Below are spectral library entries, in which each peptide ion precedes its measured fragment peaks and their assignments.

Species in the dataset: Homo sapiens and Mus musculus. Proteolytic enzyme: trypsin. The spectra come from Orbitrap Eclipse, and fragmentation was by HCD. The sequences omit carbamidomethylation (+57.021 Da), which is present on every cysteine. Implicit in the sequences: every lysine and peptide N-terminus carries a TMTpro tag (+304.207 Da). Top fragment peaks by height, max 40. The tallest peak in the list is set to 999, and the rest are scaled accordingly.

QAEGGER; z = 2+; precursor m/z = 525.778
[158.092:129] = y1-NH3
[175.119:547] = y1
[181.477:143]
[187.071:58]
[230.170:41]
[233.180:41]
[253.093:50]
[269.125:50]
[287.135:43] = y2-NH3
[326.147:40]
[383.215:277]
[401.179:85] = y4-NH3
[418.205:352] = y4
[433.273:134] = b1
[493.771:207]
[503.258:73]
[504.311:96] = b2
[548.301:73]
[555.264:80]
[604.327:106]
[618.284:66] = y6
[633.353:70] = b3
[639.285:40]
[676.359:51]
[734.347:40]
[747.396:106] = b5
[808.374:38]
[818.377:60]
[821.386:53]
[825.398:145]
[829.405:55]
[831.416:47]
[872.388:253]
[875.397:64]
[877.404:55]
[878.407:103]
[889.413:999]
[893.423:314]
[895.432:409]
[918.409:61]
Estimated confidence: 95%

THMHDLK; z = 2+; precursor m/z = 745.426
[175.119:237]
[181.477:641]
[226.119:84]
[230.170:166]
[233.180:99]
[305.214:197] = tag ion
[376.251:134]
[406.262:176] = b1
[433.273:188]
[451.320:179] = y1
[504.346:88]
[515.326:101] = a2
[532.342:152]
[543.321:267] = b2
[564.404:216] = y2
[669.331:105]
[674.361:209] = b3
[679.431:152] = y3
[687.361:90]
[783.425:81] = a4
[803.494:90]
[811.420:90] = b4
[816.490:239] = y4
[845.430:84]
[886.436:161]
[926.447:364] = b5
[947.529:87] = y5
[958.513:129]
[1039.530:100] = b6
[1114.603:186]
[1185.636:168]
[1260.678:155]
[1311.685:179]
[1315.700:101]
[1316.703:147]
[1317.698:170]
[1328.707:883]
[1332.719:592]
[1333.720:644]
[1334.725:999]
Estimated confidence: 99%

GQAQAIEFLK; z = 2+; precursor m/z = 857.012
[120.081:106] = immonium F
[136.076:86]
[155.081:83]
[175.119:397]
[181.478:999]
[185.129:109] = int. AI
[201.123:139]
[230.170:304]
[233.180:122]
[300.155:257]
[305.214:187] = tag ion
[362.236:257] = b1
[388.288:68]
[420.242:190]
[451.320:478] = y1
[462.300:174] = a2
[490.295:301] = b2
[533.330:189]
[561.332:338] = b3
[564.404:144] = y2
[578.358:74]
[594.299:75]
[628.341:147]
[661.395:135] = a4
[689.390:670] = b4
[711.472:168] = y3
[732.433:114] = a5
[760.427:585] = b5
[791.404:101]
[840.514:183] = y4
[845.513:70] = a6
[873.511:251] = b6
[953.597:63] = y5
[974.558:76] = a7
[1002.553:383] = b7
[1024.634:89] = y6
[1149.623:137] = b8
[1262.708:64] = b9
[1277.609:76]
[1557.896:66]
Estimated confidence: 99%

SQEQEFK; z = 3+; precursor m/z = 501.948
[120.081:462] = immonium F
[181.475:84]
[195.076:56]
[212.103:36]
[213.087:45]
[223.071:36]
[230.170:82]
[231.113:92]
[233.180:87]
[237.653:39]
[240.098:186] = int. QE-H2O
[241.082:284]
[251.651:56]
[258.108:67] = int. QE
[293.661:70]
[305.215:284] = tag ion
[307.659:46]
[342.145:40]
[352.114:62]
[364.252:95] = a1
[374.236:218]
[388.288:73]
[391.263:107]
[392.247:605] = b1
[409.273:162]
[450.317:43]
[451.320:999] = y1
[492.310:157] = a2
[520.305:735] = b2
[598.389:547] = y2
[604.326:52]
[621.353:174] = a3
[632.321:60] = b3-NH3
[649.348:478] = b3
[666.374:57]
[709.421:71] = y3-H2O
[727.431:149] = y3
[749.411:48] = a4
[777.406:139] = b4
[906.448:59] = b5
Estimated confidence: 99%